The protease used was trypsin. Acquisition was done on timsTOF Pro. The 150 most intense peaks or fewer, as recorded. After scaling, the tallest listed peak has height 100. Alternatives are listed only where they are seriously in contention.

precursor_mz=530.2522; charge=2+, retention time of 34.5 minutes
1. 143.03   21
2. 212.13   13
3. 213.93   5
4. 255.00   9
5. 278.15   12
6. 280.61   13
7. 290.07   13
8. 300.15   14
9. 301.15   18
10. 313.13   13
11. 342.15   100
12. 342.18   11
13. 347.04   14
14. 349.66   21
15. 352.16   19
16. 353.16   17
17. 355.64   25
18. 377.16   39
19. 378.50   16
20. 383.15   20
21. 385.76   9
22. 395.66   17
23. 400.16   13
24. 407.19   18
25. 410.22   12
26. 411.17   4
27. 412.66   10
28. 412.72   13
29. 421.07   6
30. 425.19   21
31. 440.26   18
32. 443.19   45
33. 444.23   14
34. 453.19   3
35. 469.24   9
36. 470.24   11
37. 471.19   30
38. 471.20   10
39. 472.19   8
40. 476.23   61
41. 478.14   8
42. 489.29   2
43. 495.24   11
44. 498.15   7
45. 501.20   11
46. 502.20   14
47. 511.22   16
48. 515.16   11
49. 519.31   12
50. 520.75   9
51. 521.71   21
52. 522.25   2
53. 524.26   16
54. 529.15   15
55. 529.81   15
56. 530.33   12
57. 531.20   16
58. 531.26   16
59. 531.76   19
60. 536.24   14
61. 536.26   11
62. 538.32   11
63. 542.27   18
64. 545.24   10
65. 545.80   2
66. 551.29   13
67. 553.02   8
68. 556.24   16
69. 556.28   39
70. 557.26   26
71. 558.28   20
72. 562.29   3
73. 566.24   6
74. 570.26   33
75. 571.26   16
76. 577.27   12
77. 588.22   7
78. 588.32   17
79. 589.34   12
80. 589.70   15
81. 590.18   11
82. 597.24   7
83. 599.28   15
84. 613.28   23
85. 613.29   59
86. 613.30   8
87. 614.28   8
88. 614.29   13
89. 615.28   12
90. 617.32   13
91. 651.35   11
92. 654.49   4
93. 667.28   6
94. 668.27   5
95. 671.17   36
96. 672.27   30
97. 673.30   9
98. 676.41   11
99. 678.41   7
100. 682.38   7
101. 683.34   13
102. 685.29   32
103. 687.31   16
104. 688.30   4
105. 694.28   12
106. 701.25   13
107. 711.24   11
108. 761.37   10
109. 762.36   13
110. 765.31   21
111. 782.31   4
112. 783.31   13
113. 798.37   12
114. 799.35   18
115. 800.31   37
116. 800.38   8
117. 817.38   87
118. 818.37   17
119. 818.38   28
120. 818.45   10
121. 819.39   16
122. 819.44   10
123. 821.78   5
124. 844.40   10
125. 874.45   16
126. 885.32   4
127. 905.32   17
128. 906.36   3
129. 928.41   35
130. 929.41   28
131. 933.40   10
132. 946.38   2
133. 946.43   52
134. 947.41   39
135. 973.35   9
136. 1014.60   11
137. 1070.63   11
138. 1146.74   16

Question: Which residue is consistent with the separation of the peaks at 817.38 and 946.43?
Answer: The gap comes to 129.05. The residue that fits is glutamate (E), residue mass 129.04.

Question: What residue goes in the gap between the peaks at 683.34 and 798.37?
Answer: A difference of 115.03 is observed; it matches aspartate (D), residue mass 115.03.

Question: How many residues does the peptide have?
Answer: Its length is 9 residues.

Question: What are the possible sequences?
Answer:
1. IEGFHVDDK (0.99)

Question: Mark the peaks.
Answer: b3 300.15, b6++ 342.18, y3 377.16, y4 476.23, y5 613.29, y5 isotope 614.29, b6 683.34, b7 798.37, y7-H2O 799.35, y7 817.38, y7 isotope 818.38, y7 2nd isotope 819.39, y8-H2O 928.41, y8-H2O isotope 929.41, y8 946.43

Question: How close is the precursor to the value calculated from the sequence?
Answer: Since the calculated m/z is 530.2589, the error works out to -12.7 ppm.